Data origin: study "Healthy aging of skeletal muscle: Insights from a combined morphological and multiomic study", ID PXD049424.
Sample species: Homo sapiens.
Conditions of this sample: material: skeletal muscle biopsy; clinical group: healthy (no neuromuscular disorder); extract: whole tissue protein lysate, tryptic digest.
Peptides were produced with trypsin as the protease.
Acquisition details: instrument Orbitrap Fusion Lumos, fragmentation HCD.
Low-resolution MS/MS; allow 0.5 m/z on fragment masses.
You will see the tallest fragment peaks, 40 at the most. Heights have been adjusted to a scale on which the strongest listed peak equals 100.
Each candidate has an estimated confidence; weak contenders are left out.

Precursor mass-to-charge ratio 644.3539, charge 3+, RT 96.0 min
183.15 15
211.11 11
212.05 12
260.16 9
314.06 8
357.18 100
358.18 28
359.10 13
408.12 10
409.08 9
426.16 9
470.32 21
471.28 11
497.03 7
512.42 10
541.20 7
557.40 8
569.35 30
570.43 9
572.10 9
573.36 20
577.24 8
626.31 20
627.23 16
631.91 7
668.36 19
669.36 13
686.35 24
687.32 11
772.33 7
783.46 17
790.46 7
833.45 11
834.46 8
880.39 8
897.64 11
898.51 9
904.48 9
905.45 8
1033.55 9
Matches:
1. NPTLFIFAEN[Deamidated]DVVIPLK - 90%
2. NPTLFIFAENDVVIPLK picked at isotope +1 - 5%
Either deamidation, or the instrument picked a heavier isotope.
Modifications: deamidation on N10
Elemental formula: C92H143N19O26
Monoisotopic mass: 1930.0452 Da
Share of listed intensity explained: 60%
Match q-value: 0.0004
Source protein: Carboxymethylenebutenolidase homolog (CMBL, Q96DG6)
Protein positions: 169-185
Organism: Homo sapiens
Observed mass: 1930.040 Da
Residues whose order the peaks leave open: N1-P2, T3-L4, D11-V12, L16-K17
Matched peaks (first sequence):
183.15 15 unknown
211.11 11 unknown
212.05 12 b2
260.16 9 y2
314.06 8 unknown
357.18 100 y3
358.18 28 y3 isotope
359.10 13 unknown
408.12 10 unknown
409.08 9 unknown
426.16 9 b4
470.32 21 y4
471.28 11 unknown
497.03 7 unknown
512.42 10 unknown
541.20 7 unknown
557.40 8 unknown
569.35 30 y5
570.43 9 y5 isotope
572.10 9 unknown
573.36 20 b5
577.24 8 unknown
626.31 20 unknown
627.23 16 unknown
631.91 7 unknown
668.36 19 y6 or b6-H2O
669.36 13 unknown
686.35 24 b6
687.32 11 b6 isotope
772.33 7 unknown
783.46 17 y7
790.46 7 unknown
833.45 11 b7
834.46 8 unknown
880.39 8 y8-H2O
897.64 11 unknown
898.51 9 unknown
904.48 9 b8
905.45 8 unknown
1033.55 9 b9